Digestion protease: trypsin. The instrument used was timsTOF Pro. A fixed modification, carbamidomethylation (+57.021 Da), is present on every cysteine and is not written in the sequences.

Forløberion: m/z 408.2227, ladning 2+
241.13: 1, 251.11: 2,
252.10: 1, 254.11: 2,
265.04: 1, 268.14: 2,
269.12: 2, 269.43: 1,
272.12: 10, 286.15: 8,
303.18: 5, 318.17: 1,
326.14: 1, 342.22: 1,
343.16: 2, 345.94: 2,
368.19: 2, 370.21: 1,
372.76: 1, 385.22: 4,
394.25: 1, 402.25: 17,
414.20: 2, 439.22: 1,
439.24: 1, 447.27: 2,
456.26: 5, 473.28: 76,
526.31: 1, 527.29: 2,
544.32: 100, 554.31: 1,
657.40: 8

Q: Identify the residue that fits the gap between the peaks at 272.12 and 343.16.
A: Peak-to-peak difference 71.04; matches alanine (A), residue mass 71.04.

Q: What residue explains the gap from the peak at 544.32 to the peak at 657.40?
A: That is a gap of 113.08, so it matches leucine or isoleucine (L/I) (residue mass 113.08).

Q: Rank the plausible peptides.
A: [+43.0058]-DLAAVQR
Assignment confidence: good, 85%
Alternatives: something unlisted - speculative, 15%

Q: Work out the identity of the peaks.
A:
254.11 b2-H2O
272.12 b2
286.15 y2-NH3
303.18 y2
343.16 b3
385.22 y3-NH3
402.25 y3
414.20 b4
456.26 y4-NH3
473.28 y4
527.29 y5-NH3
544.32 y5
657.40 y6